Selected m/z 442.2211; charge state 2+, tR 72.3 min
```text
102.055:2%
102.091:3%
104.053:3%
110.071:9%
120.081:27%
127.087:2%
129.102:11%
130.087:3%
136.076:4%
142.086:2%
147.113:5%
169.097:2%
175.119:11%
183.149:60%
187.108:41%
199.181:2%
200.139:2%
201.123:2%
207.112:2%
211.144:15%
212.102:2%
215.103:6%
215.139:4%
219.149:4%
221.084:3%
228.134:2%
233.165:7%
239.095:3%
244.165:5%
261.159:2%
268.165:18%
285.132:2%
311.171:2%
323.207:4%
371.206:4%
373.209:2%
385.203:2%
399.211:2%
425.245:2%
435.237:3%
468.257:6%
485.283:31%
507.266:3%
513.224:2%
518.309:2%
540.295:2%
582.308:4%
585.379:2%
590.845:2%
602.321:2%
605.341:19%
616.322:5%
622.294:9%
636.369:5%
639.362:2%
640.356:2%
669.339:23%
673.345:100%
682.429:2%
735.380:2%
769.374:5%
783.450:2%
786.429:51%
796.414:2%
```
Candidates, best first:
1. DVSFM[+15.9949]LR (prob. 95%)
Elemental formula: C38H62N10O12S; Monoisotopic mass: 882.4269 Da; Mass error: +0.8 ppm; Intensity explained: 24%; Bond coverage: 4 of 6; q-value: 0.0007; Precursor neutral mass: 882.428 Da; Order taken from the database: D1-V2, M5-L6
Peak annotations:
104.053  immonium M
120.081  immonium F
175.119  y1
187.108  a2
215.103  b2
435.237  y3
518.309  y4-CH4SO
582.308  y4
605.341  y5-CH4SO
669.339  y5

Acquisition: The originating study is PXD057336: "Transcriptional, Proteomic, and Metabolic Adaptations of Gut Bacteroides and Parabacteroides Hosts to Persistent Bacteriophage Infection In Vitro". The sample was digested using trypsin. For these measurements the instrument was Orbitrap Exploris 480 and fragmentation was done by HCD.